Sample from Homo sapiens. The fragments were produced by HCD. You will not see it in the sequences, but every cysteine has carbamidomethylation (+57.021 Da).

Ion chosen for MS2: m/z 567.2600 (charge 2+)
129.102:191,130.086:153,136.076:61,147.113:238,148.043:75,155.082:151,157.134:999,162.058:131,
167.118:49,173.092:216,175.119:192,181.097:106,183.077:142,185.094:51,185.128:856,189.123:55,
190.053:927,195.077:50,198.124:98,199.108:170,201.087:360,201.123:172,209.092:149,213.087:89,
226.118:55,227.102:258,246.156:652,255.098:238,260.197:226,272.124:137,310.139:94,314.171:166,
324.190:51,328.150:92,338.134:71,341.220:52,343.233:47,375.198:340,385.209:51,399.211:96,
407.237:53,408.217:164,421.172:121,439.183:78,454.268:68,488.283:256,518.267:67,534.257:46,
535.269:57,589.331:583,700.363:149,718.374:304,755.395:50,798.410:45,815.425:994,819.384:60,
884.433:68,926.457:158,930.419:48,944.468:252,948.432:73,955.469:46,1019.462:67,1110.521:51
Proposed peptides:
  [Acetyl]-M[Oxidation]EPETLEAR (very high)
Chemical formula: C46H76N12O19S
Calculated monoisotopic mass: 1132.5070 Da
Precursor error: -1.4 ppm
From protein: ADP-ribosylation factor-binding protein GGA1 (GGA1, Q9UJY5)
Location: 5-13
Taxon: Homo sapiens
Observed mass: 1132.505 Da
Labelled peaks:
m/z 175.119: y1
m/z 246.156: y2
m/z 375.198: y3
m/z 488.283: y4
m/z 589.331: y5
m/z 718.374: y6
m/z 815.425: y7
m/z 408.217: y7^2
m/z 944.468: y8
m/z 190.053: b1
m/z 700.363: y6-H2O
m/z 399.211: y7-H2O^2
m/z 926.457: y8-H2O
m/z 255.098: b2-CH4SO
m/z 162.058: a1
m/z 173.092: int. EA-CO
m/z 183.077: int. EA-H2O
m/z 199.108: int. EP-CO
m/z 201.087: int. EA
m/z 209.092: int. EP-H2O
m/z 227.102: int. EP
m/z 310.139: int. PET-H2O
m/z 314.171: int. LEA
m/z 328.150: int. PET